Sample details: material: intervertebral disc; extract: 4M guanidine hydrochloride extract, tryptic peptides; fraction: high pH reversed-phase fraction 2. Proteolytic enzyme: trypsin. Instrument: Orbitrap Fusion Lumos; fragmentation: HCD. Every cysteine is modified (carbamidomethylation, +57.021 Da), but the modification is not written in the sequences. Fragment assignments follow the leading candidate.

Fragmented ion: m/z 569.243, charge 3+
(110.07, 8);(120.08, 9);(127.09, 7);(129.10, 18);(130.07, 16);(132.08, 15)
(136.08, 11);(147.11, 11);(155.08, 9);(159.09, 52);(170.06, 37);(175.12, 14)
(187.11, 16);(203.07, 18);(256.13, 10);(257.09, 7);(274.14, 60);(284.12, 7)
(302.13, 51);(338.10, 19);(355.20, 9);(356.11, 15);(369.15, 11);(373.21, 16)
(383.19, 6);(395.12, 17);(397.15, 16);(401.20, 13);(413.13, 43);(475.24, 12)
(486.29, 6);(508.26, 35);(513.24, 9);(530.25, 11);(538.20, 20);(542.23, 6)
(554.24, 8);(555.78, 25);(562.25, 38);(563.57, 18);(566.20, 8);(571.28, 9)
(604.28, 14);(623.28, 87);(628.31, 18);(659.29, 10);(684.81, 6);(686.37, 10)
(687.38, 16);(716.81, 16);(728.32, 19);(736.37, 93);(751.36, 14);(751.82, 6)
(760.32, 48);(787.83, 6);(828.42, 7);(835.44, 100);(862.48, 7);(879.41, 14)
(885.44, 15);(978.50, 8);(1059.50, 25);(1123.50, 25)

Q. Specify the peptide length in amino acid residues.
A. The peptide has 13 residues.

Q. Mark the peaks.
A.
imm(H): 110.07
imm(F): 120.08
imm(W): 159.09
y1: 175.12
int(SDGH): 397.15
y3: 475.24
y8-CH4SO++: 530.25
y8++: 562.25
precursor-NH3+++: 563.57
y4: 604.28
y10++: 659.29
y11-CH4SO++: 684.81
y11++: 716.81
y12-CH4SO++: 728.32
y5: 751.36
y12-NH3++: 751.82
y12++: 760.32
y6: 879.41
y8-CH4SO: 1059.50
y8: 1123.50

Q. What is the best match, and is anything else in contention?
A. WSDGHPM[+15.9949]QFENWR 0.85; or WSDGHP[+15.9949]MQFENWR 0.15

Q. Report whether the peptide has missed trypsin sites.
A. Missed cleavages: none.

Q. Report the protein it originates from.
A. Aggrecan core protein (ACAN, P16112), residues 2390 to 2402.

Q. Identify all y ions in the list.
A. y1, y3, y4, y5, y6, y8, y10, y11 and y12.

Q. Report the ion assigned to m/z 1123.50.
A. The signal at m/z 1123.50 corresponds to y8, namely the last 8 residues (PMQFENWR), charge 1+.